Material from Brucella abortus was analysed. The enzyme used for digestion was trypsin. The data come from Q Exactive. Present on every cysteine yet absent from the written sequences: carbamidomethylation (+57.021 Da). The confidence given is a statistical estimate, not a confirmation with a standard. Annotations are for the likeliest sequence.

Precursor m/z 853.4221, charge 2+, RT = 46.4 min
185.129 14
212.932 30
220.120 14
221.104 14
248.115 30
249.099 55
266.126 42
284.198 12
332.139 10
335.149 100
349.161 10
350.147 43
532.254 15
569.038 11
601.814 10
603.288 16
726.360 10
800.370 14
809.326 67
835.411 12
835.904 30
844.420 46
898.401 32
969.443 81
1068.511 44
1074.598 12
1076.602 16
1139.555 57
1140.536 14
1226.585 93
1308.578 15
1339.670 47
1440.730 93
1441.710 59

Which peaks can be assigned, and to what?
335.149 y2 +CR; 898.401 y7; 969.443 y8 +A; 1068.511 y9 +V; 1139.555 y10 +A; 1226.585 y11 +S; 1339.670 y12 +L; 1440.730 y13 +T; 266.126 b2 +QH; 248.115 b2-H2O; 249.099 b2-NH3; 349.161 b3-H2O; 350.147 b3-NH3; 844.420 prec-H2O^2; 185.129 LA internal

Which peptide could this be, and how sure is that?
#1 QHTLSAVATLAYDCR, 0.99

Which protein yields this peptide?
Lytic murein transglycosylase, hypothetical (BruAb1_1807, Q57B61), residues 144 to 158.

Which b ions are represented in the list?
b2.